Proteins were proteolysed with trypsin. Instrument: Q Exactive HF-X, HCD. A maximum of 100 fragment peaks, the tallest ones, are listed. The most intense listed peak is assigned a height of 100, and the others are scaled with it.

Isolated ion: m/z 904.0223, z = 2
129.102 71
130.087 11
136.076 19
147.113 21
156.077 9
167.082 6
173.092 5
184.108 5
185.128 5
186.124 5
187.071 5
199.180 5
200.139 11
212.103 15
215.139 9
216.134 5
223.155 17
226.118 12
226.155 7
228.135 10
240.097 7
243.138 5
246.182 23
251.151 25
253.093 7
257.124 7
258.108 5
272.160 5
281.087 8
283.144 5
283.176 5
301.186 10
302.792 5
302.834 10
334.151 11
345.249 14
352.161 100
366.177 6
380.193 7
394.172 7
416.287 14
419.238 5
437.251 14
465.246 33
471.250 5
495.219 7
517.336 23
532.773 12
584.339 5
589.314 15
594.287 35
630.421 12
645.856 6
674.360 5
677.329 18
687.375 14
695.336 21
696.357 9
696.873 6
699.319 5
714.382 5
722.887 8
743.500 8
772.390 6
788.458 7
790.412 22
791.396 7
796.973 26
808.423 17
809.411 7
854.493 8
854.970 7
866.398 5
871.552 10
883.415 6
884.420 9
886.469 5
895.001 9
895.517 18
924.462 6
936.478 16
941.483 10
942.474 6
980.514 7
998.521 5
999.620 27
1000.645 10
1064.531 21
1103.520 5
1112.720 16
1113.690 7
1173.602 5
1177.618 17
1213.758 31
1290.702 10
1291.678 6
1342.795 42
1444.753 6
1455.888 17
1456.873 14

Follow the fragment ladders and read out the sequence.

The 2+ precursor ion, m/z 904.0223, has neutral mass 1806.030 Da.

y ladder (C-terminus first), start = water + proton (19.018):
y1 147.113: +128.095 = K
y2 246.182: +99.069 = V
y3 345.249: +99.067 = V
y4 416.287: +71.038 = A
y5 517.336: +101.049 = T
y6 630.421: +113.085 = L/I
y7 743.500: +113.079 = L/I
y8 871.552: +128.052 = Q
y9 999.620: +128.068 = Q
y11 1213.758: +214.138 = a gap (could be L/I + T, in either order)
y12 1342.795: +129.037 = E
y13 1455.888: +113.093 = L/I
What remains between the final y ion and the whole peptide (MH+)? 351.15 = a stretch that the mass alone does not identify

b ions read from the N-terminal end; the starting point is a proton (1.007):
b ion 352.161: +351.154 = a stretch that the mass alone does not identify
b ion 465.246: +113.085 = L/I
b ion 594.287: +129.041 = E
b ion 695.336: +101.049 = T
b ion 808.423: +113.087 = L/I
b ion 936.478: +128.055 = Q
b ion 1064.531: +128.053 = Q
b ion 1177.618: +113.087 = L/I
b ion 1290.702: +113.084 = L/I

These steps get as far as [351.154]LETLQQLLTAVVK, leaving the gaps open. Read L as L or I.

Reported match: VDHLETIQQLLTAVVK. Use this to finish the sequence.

351.154 Da is VDH, whose residues add up to 351.154.
Whole peptide: calculated 1806.025 Da, measured 1806.030.

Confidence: almost certain, 99%
Fragment matches:
129.10	y1-18
130.09	y1-17
147.11	y1
173.09	internal-TA
215.14	internal-TI
223.16	internal-HL-28
246.18	y2
251.15	internal-HL
253.09	internal-DH
257.12	internal-QQ
272.16	internal-TAV
334.15	b3-18
345.25	y3
352.16	b3
366.18	internal-DHL
380.19	internal-HLE
416.29	y4
437.25	a4
465.25	b4
495.22	internal-DHLE
517.34	y5
532.77	b9^2
589.31	b10^2
594.29	b5
630.42	y6
645.86	b11^2
677.33	b6-18
687.38	b12-18^2
695.34	b6
722.89	b13-18^2
743.50	y7
788.46	y14-17^2
790.41	b7-18
796.97	y14^2
808.42	b7
854.49	y15^2
871.55	y8
895.52	prec-17^2
936.48	b8
999.62	y9
1064.53	b9
1177.62	b10
1213.76	y11
1290.70	b11
1342.80	y12
1455.89	y13